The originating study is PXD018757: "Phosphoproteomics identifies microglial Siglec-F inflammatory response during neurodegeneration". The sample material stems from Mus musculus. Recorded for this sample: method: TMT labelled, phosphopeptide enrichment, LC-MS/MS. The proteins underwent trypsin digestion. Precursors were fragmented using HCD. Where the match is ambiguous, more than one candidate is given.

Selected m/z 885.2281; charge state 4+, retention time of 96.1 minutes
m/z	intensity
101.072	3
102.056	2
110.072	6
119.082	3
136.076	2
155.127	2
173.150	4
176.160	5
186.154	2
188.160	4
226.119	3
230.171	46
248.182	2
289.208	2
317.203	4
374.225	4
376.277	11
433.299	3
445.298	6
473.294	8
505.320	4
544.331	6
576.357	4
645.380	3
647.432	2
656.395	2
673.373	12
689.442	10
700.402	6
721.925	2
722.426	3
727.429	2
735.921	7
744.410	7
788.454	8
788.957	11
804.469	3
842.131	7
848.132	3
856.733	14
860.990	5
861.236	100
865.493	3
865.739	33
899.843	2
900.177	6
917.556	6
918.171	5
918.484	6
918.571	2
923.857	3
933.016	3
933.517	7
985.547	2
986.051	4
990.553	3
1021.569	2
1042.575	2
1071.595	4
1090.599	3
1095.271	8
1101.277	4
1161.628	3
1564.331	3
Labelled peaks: 376.277 -> y1, 505.320 -> y2, 576.357 -> y3, 689.442 -> y4, 804.469 -> y5, 917.556 -> y6, 1161.628 -> y8, 788.454 -> y10++, 317.203 -> b1, 374.225 -> b2, 473.294 -> b3, 544.331 -> b4, 673.373 -> b5, 744.410 -> b6, 700.402 -> b11++, 735.921 -> b12++, 985.547 -> y14-H3PO4++, 933.016 -> b16-H3PO4++, 289.208 -> a1, 445.298 -> a3, 645.380 -> a5, 226.119 -> internal APG, 656.395 -> internal PGGSK[TMT6plex], 727.429 -> internal PGGSK[TMT6plex]A, 102.056 -> immonium E, 230.171 -> tag ion, 788.957 -> y10++ isotope, 986.051 -> y14-H3PO4++ isotope
Interpretation: [TMT6plex]-SGVAEAPGGSK[TMT6plex]APS[Phospho]IDGK[TMT6plex]EDLDLAEK[TMT6plex]
Confidence: 0.99
Molecular formula: C139[13C]16H258N33[15N]4O53P
Calculated monoisotopic mass: 3536.8786 Da
Mass error: +1.3 ppm
Explained intensity: 41%
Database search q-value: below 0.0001
From protein: Bromodomain-containing protein 8 (Brd8, Q8R3B7)
Protein positions: 447-472
Neutral mass: 3536.883 Da